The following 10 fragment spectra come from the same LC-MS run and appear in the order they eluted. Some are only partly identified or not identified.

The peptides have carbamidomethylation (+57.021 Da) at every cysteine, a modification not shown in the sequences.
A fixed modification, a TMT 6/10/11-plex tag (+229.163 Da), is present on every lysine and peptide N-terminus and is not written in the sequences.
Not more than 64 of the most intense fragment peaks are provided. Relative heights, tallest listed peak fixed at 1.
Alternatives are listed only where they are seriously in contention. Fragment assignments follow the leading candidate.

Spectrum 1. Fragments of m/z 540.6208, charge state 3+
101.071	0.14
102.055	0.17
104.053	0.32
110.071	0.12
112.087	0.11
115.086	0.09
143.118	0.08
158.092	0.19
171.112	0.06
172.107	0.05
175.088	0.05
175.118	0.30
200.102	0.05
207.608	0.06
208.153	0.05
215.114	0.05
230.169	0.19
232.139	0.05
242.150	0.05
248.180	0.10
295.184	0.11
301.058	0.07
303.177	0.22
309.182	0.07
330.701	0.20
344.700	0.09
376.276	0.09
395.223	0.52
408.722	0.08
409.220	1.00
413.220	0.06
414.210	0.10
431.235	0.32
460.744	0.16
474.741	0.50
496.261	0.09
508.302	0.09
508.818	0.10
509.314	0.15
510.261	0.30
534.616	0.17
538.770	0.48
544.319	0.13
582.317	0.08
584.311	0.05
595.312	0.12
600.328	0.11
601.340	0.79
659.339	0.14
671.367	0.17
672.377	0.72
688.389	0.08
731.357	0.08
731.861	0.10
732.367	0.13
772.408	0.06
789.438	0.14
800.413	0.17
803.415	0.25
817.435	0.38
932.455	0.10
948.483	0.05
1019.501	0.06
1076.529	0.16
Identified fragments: 175.118 is y1, 232.139 is y2, 303.177 is y3, 431.235 is y4, 544.319 is y5, 601.340 is y6, 672.377 is y7, 803.415 is y8, 932.455 is y9, 309.182 is b4²⁺, 688.389 is b5, 344.700 is b5²⁺, 817.435 is b6, 409.220 is b6²⁺, 948.483 is b7, 474.741 is b7²⁺, 510.261 is b8²⁺, 1076.529 is b9, 538.770 is b9²⁺, 595.312 is b10²⁺, 659.339 is b11²⁺, 158.092 is y1-NH3, 215.114 is y2-NH3, 414.210 is y4-NH3, 207.608 is y4-NH3²⁺, 584.311 is y6-NH3, 600.328 is b4-NH3, 671.367 is b5-NH3, 800.413 is b6-NH3, 789.438 is a6, 534.616 is precursor-H2O³⁺, 143.118 is int GL-CO, 171.112 is int GL, 172.107 is int QA-CO, 200.102 is int QA, 242.150 is int LQ, 101.071 is imm. Q, 102.055 is imm. E, 104.053 is imm. M, 112.087 is imm. R-NH3, 230.169 is cleaved tag
Best hit: RGSSAEMAGLQAGR (0.99)
PTMs: only the fixed ones; Elemental formula: C62[13C]4H115N22[15N]O22S; Calculated monoisotopic mass: 1618.8412 Da; Precursor error: -0.4 ppm; Species: Gallus gallus

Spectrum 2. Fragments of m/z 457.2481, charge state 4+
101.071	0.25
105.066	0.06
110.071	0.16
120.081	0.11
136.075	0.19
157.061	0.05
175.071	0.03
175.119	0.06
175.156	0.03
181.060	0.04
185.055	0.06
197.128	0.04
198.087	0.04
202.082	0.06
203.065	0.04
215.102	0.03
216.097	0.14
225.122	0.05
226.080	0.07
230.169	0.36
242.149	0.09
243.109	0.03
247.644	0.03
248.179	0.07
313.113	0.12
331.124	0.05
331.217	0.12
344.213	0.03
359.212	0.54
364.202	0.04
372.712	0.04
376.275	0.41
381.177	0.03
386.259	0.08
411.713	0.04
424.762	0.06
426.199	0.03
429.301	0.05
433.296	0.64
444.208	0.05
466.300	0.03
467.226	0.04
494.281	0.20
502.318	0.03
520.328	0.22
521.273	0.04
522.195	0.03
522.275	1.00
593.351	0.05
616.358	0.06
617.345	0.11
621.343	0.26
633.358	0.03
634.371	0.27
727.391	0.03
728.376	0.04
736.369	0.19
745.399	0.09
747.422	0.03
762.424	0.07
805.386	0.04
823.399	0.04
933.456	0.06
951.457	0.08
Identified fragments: 376.275 is y1, 433.296 is y2, 520.328 is y3, 634.371 is y4, 762.424 is y5, 359.212 is b1, 522.275 is b2, 621.343 is b3, 736.369 is b4, 823.399 is b5, 951.457 is b6, 502.318 is y3-H2O, 616.358 is y4-H2O, 617.345 is y4-NH3, 745.399 is y5-NH3, 372.712 is y5-H2O²⁺, 805.386 is b5-H2O, 933.456 is b6-H2O, 331.217 is a1, 494.281 is a2, 593.351 is a3, 175.071 is int DS-CO, 185.055 is int DS-H2O, 198.087 is int SQ-H2O, 202.082 is int NS, 203.065 is int DS, 215.102 is int VD, 216.097 is int SQ, 242.149 is int QL, 243.109 is int QN, 313.113 is int DSQ-H2O, 331.124 is int DSQ, 444.208 is int DSQL, 101.071 is imm. Q, 136.075 is imm. Y, 230.169 is cleaved tag
Best hit: EYVDSQLQNSGK (0.99)
PTMs: only the fixed ones; Elemental formula: C73[13C]8H130N18[15N]2O27; Calculated monoisotopic mass: 1824.9623 Da; Precursor error: +0.5 ppm

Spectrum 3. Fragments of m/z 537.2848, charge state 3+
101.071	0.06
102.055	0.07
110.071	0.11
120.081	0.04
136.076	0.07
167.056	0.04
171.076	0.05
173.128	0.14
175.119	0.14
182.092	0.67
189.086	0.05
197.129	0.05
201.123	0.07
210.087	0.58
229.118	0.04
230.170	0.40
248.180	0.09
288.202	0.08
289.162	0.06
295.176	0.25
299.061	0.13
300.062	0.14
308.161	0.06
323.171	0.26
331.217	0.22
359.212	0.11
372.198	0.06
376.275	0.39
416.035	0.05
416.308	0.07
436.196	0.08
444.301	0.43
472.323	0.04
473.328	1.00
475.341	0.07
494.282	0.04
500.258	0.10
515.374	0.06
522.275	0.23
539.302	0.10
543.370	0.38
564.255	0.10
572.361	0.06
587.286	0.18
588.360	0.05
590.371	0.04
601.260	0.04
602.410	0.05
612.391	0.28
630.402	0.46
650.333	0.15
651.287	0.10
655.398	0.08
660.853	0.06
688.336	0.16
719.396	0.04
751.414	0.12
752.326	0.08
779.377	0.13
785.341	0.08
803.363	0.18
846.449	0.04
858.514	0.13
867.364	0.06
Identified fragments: 175.119 is y1, 289.162 is y2, 436.196 is y3, 564.255 is y4, 651.287 is y5, 867.364 is y7, 331.217 is b1, 444.301 is b2, 543.370 is b3, 630.402 is b4, 858.514 is b6, 372.198 is y3-CH4SO, 210.087 is y3-NH3²⁺, 500.258 is y4-CH4SO, 587.286 is y5-CH4SO, 688.336 is y6-CH4SO, 803.363 is y7-CH4SO, 612.391 is b4-H2O, 416.308 is a2, 515.374 is a3, 602.410 is a4, 101.071 is imm. Q, 230.170 is cleaved tag
Best hit: TIVSLDTSQM(+15.99)NR (0.99)
PTMs: oxidation on M10; Elemental formula: C63[13C]4H117N18[15N]O24S; Calculated monoisotopic mass: 1608.8344 Da; Precursor error: -1.1 ppm; Species: Gallus gallus

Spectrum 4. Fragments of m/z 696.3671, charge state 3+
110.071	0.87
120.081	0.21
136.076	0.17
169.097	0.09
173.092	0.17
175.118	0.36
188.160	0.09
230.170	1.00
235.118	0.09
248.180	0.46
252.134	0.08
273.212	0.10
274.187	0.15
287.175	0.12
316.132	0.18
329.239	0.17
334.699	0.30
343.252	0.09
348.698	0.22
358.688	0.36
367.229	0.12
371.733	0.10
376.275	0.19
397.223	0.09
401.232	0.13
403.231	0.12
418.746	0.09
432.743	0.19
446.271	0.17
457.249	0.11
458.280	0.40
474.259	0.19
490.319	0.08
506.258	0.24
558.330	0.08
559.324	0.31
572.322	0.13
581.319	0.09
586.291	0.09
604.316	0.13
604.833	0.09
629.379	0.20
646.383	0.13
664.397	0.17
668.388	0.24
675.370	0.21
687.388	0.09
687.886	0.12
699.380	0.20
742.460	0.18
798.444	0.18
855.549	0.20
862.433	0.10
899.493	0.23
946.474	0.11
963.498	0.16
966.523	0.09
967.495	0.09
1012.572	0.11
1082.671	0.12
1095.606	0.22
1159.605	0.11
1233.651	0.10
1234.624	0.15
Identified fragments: 175.118 is y1, 862.433 is y8, 963.498 is y9, 343.252 is b1, 458.280 is b2, 559.324 is b3, 348.698 is b4²⁺, 397.223 is b5²⁺, 432.743 is b6²⁺, 506.258 is b7²⁺, 457.249 is y5-CH4SO, 586.291 is y6-CH4SO, 699.380 is y7-CH4SO, 798.444 is y8-CH4SO, 899.493 is y9-CH4SO, 946.474 is y9-NH3, 1012.572 is y10-CH4SO, 1159.605 is y11-CH4SO, 604.316 is b9-H2O²⁺, 316.132 is int PAM(+15.99), 110.071 is imm. H, 230.170 is cleaved tag
Best hit: LDTHPAM(+15.99)ITVLEM(+15.99)GAAR (0.99)
PTMs: oxidation on M7 and oxidation on M13; Elemental formula: C86[13C]4H152N23[15N]O28S2; Calculated monoisotopic mass: 2086.0754 Da; Precursor error: +2.0 ppm

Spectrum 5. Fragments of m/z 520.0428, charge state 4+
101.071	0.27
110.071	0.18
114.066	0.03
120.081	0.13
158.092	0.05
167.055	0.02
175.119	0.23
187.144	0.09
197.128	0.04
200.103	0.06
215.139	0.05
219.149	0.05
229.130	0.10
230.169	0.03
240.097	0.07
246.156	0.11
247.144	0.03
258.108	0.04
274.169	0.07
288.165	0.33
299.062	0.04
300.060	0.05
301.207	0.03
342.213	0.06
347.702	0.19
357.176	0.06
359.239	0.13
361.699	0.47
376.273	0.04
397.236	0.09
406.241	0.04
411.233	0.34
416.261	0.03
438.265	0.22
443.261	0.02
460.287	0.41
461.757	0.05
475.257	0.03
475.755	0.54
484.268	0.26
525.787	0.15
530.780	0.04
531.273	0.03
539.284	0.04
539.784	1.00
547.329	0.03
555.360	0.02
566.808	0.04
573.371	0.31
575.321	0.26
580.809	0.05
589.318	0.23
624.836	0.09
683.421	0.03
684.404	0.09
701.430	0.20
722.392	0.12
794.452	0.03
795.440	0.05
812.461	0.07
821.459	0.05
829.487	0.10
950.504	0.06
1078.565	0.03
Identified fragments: 175.119 is y1, 246.156 is y2, 359.239 is y3, 460.287 is y4, 573.371 is y5, 701.430 is y6, 829.487 is y7, 301.207 is b1, 438.265 is b2, 575.321 is b3, 288.165 is b3²⁺, 722.392 is b4, 361.699 is b4²⁺, 821.459 is b5, 411.233 is b5²⁺, 950.504 is b6, 475.755 is b6²⁺, 1078.565 is b7, 539.784 is b7²⁺, 589.318 is b8²⁺, 624.836 is b9²⁺, 158.092 is y1-NH3, 229.130 is y2-NH3, 342.213 is y3-NH3, 443.261 is y4-NH3, 555.360 is y5-H2O, 683.421 is y6-H2O, 684.404 is y6-NH3, 812.461 is y7-NH3, 406.241 is y7-H2O²⁺, 530.780 is b7-H2O²⁺, 531.273 is b7-NH3²⁺, 580.809 is b8-NH3²⁺, 547.329 is a3, 187.144 is int LT-CO, 197.128 is int LT-H2O, 200.103 is int AQ, 215.139 is int LT, 219.149 is int FV-CO, 240.097 is int EQ-H2O, 247.144 is int FV, 258.108 is int EQ, 357.176 is int VEQ, 101.071 is imm. Q, 110.071 is imm. H, 120.081 is imm. F, 230.169 is cleaved tag
Best hit: AHHFVEQVAQQLTLAR (0.99)
PTMs: only the fixed ones; Elemental formula: C90[13C]4H150N27[15N]O25; Calculated monoisotopic mass: 2076.1431 Da; Precursor error: -0.5 ppm; Species: Gallus gallus

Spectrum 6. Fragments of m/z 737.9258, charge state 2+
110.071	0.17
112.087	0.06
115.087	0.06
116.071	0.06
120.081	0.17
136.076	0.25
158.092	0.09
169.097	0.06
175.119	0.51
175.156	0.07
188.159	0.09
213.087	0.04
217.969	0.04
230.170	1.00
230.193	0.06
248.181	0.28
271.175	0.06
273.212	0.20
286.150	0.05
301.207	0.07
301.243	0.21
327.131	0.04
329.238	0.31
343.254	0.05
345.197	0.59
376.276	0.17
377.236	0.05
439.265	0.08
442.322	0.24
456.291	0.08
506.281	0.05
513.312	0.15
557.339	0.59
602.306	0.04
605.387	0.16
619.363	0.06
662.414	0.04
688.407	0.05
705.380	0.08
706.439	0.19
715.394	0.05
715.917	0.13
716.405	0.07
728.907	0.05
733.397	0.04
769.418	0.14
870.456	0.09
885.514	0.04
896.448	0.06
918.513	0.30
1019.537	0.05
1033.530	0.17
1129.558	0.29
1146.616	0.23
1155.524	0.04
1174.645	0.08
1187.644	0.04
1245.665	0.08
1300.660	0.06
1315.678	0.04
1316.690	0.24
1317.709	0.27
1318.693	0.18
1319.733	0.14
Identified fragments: 175.119 is y1, 456.291 is y4, 557.339 is y5, 769.418 is y7, 870.456 is y8, 1033.530 is y9, 1146.616 is y10, 329.238 is b1, 442.322 is b2, 605.387 is b3, 706.439 is b4, 918.513 is b6, 1187.644 is b9, 158.092 is y1-NH3, 271.175 is y2-NH3, 439.265 is y4-NH3, 301.243 is a1, 112.087 is imm. R-NH3, 136.076 is imm. Y, 230.170 is cleaved tag
Best hit: VLYTPDTPAIR (0.99)
PTMs: only the fixed ones; Elemental formula: C65[13C]4H112N15[15N]O19; Calculated monoisotopic mass: 1473.8394 Da; Precursor error: -1.6 ppm; Species: Gallus gallus

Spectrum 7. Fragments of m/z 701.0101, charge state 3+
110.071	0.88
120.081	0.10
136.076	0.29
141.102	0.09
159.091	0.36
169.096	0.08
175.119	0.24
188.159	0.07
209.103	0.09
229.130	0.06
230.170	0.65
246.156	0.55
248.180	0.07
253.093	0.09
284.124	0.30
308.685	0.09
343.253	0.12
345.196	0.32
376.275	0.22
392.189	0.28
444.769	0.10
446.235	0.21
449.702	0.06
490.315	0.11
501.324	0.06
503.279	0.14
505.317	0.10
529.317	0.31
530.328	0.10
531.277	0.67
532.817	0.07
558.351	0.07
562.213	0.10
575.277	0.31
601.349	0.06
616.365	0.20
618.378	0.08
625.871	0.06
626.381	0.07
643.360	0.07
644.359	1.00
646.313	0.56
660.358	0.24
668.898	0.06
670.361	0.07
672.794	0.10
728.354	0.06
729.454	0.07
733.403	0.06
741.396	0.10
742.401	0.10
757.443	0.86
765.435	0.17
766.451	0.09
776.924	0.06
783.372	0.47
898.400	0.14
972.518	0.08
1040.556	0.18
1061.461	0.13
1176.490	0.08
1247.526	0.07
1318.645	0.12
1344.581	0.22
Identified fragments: 175.119 is y1, 246.156 is y2, 446.235 is y4, 575.277 is y5, 646.313 is y6, 783.372 is y7, 392.189 is y7²⁺, 898.400 is y8, 449.702 is y8²⁺, 1061.461 is y9, 1176.490 is y10, 1247.526 is y11, 1344.581 is y12, 672.794 is y12²⁺, 345.196 is b1, 531.277 is b2, 644.359 is b3, 757.443 is b4, 1040.556 is b7, 1318.645 is b9, 728.354 is b10²⁺, 229.130 is y2-NH3, 503.279 is a2, 616.365 is a3, 141.102 is int PA-CO, 169.096 is int PA, 209.103 is int HA, 253.093 is int DH, 284.124 is int PAD, 562.213 is int PADYD, 110.071 is imm. H, 136.076 is imm. Y, 159.091 is imm. W, 230.170 is cleaved tag
Best hit: DWILPADYDHAEAEAR (0.99)
PTMs: only the fixed ones; Elemental formula: C91[13C]4H138N23[15N]O30; Calculated monoisotopic mass: 2100.0115 Da; Precursor error: -1.5 ppm; Species: Gallus gallus

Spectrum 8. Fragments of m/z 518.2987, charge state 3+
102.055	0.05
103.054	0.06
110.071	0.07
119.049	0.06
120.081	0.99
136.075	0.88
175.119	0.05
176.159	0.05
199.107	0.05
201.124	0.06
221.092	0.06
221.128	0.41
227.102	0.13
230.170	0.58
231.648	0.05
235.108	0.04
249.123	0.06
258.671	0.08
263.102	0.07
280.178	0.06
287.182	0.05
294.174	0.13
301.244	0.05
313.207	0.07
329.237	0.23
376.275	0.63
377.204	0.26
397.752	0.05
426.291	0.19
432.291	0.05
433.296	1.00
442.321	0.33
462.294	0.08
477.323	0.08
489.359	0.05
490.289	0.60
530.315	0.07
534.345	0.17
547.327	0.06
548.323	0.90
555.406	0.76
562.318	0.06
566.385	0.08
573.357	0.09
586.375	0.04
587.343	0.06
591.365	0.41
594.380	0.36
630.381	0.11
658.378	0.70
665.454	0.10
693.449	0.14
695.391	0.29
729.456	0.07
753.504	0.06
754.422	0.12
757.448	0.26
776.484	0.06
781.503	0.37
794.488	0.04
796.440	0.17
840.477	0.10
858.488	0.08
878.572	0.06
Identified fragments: 376.275 is y1, 433.296 is y2, 548.323 is y3, 695.391 is y4, 796.440 is y5, 377.204 is b1, 490.289 is b2, 587.343 is b3, 658.378 is b4, 757.448 is b5, 858.488 is b6, 530.315 is y3-H2O, 426.291 is b2-CH4SO, 594.380 is b4-CH4SO, 693.449 is b5-CH4SO, 840.477 is b6-H2O, 462.294 is a2, 630.381 is a4, 729.456 is a5, 201.124 is int VT, 221.128 is int TF-CO, 235.108 is int FD-CO, 249.123 is int TF, 263.102 is int FD, 120.081 is imm. F, 230.170 is cleaved tag
Best hit: M(+15.99)LPAVTFDGK (0.99)
PTMs: oxidation on M1; Elemental formula: C65[13C]8H119N13[15N]2O19S; Calculated monoisotopic mass: 1551.8736 Da; Precursor error: +0.4 ppm; Species: Gallus gallus

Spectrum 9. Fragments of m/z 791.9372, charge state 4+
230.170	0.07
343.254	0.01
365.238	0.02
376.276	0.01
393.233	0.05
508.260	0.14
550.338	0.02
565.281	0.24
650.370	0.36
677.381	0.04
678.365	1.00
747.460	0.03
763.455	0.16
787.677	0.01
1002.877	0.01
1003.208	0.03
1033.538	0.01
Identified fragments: 550.338 is y7²⁺, 343.254 is b1, 1033.538 is b14²⁺, 787.677 is precursor-NH3⁴⁺, 230.170 is cleaved tag
Best hit: LFSLNAETEKETEDEVLEKPR (0.60); alternatively something else (0.40)

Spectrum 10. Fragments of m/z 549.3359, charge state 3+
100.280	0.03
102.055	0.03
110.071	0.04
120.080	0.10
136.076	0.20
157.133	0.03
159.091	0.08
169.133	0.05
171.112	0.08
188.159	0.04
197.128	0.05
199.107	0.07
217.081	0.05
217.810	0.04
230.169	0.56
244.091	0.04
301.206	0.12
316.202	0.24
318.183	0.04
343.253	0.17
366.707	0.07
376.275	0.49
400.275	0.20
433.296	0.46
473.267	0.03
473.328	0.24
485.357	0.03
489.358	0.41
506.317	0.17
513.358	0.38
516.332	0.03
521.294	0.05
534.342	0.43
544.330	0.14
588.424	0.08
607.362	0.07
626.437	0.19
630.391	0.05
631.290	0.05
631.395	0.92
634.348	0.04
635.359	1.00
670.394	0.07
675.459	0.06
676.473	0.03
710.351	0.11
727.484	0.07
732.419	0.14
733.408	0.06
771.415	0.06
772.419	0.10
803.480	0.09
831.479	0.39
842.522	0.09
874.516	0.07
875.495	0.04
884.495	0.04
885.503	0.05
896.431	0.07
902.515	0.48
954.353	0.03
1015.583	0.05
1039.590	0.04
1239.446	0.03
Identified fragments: 376.275 is y1, 433.296 is y2, 534.342 is y3, 631.395 is y4, 316.202 is y4²⁺, 343.253 is b1, 506.317 is b2, 635.359 is b3, 831.479 is b5, 902.515 is b6, 516.332 is y3-H2O, 607.362 is a3, 803.480 is a5, 874.516 is a6, 169.133 is int PV-CO, 171.112 is int VA, 197.128 is int PV, 199.107 is int PT, 102.055 is imm. E, 136.076 is imm. Y, 230.169 is cleaved tag
Best hit: LYEPVAIPTGK (0.99)
PTMs: only the fixed ones; Elemental formula: C72[13C]8H130N14[15N]2O20; Calculated monoisotopic mass: 1644.9856 Da; Precursor error: +0.1 ppm; Species: Gallus gallus
Probably co-isolated: AVLITDQSVLK (3+), giving 400.275 is b2, 489.358 is y2, 513.358 is b3, 588.424 is y3, 675.459 is y4, 842.522 is b6

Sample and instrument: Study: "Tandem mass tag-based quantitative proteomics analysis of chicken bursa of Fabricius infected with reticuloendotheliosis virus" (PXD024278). Taxon: Gallus gallus. Sample conditions: strain: specific-pathogen-free chicken; material: bursa of Fabricius; fraction: 8. The proteins had been digested by trypsin. Note that the data were acquired on Q Exactive Plus with HCD fragmentation.